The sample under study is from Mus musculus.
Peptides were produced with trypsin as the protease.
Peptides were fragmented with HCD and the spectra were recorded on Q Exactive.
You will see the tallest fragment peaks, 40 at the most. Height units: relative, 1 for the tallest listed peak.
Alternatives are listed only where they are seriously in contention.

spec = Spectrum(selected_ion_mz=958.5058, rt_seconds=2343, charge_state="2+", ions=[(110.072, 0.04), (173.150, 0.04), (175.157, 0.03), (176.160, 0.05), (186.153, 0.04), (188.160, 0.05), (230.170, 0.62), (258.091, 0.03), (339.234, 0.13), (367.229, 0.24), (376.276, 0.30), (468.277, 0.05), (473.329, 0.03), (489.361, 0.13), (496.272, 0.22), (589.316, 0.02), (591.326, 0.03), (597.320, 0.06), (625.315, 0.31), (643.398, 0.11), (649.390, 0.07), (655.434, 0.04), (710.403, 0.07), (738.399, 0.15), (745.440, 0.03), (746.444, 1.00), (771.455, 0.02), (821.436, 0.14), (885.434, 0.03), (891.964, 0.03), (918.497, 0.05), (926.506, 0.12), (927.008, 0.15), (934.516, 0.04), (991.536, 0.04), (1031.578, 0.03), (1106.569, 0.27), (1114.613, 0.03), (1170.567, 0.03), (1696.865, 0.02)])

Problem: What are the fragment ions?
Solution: immonium H (110.072), whole tag (230.170), int(PC(+57.02)) (258.091), a1 (339.234), b1 (367.229), y1 (376.276), a2 (468.277), y2 (489.361), b2 (496.272), a3 (597.320), b3 (625.315), y3 (649.390), a4 (710.403), b4 (738.399), y4 (746.444), b5-CH4SO (821.436), b5 (885.434), y6 (918.497), precursor-CH4SO^2 (926.506), precursor-CH4SO^2 M+1 (927.008), b6-CH4SO (934.516), b7-CH4SO (991.536), y7 (1031.578), b8-CH4SO (1106.569), y8-CH4SO (1114.613), b8 (1170.567)

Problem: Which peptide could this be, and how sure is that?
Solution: (+229.16)-HEELM(+15.99)LGDPC(+57.02)LK(+229.16) (firm, 99%)

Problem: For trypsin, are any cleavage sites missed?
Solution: Missed sites: 0.

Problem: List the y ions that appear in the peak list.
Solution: y1, y2, y3, y4, y6 and y7.

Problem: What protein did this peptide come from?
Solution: Bifunctional glutamate/proline--tRNA ligase (Eprs1, Q8CGC7), residues 651 to 662.